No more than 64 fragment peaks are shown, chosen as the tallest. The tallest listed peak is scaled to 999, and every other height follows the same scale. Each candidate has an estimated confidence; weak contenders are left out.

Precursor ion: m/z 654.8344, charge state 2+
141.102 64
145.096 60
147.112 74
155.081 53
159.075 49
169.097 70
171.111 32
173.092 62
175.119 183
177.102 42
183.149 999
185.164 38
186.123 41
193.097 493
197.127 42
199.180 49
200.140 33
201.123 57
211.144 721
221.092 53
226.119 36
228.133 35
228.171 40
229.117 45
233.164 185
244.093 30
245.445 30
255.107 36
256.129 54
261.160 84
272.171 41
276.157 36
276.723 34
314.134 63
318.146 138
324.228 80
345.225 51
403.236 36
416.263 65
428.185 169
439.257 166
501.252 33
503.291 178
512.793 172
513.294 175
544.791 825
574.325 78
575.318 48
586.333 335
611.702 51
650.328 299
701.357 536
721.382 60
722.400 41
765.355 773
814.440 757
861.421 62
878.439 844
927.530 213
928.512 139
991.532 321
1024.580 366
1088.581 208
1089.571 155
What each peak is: 175.119 = y1; 193.097 = a2; 221.092 = b2; 318.146 = b3; 324.228 = internal PLL; 345.225 = y3; 416.263 = y4; 439.257 = internal PLLD; 503.291 = y5; 512.793 = y10-CH4SO++; 513.294 = y10-CH4SO++ M+1; 544.791 = y10++; 586.333 = y6-CH4SO; 650.328 = y6; 701.357 = y7-CH4SO; 765.355 = y7; 814.440 = y8-CH4SO; 861.421 = y8-NH3; 878.439 = y8; 927.530 = y9-CH4SO; 991.532 = y9; 1024.580 = y10-CH4SO; 1088.581 = y10
First choice: GYPLLDM(ox)SAGLR
Assignment confidence: secure
Formula: C57H93N15O18S | Mass error: -0.1 ppm | Observed mass: 1307.654 Da

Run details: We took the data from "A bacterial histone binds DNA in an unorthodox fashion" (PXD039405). Sample details: organism: Bdellovibrio bacteriovorus; material: cells; extract: whole cell extract; method: Q Exactive, HCD, 120 min gradient. Proteolysis: trypsin. Fragmentation mode: HCD.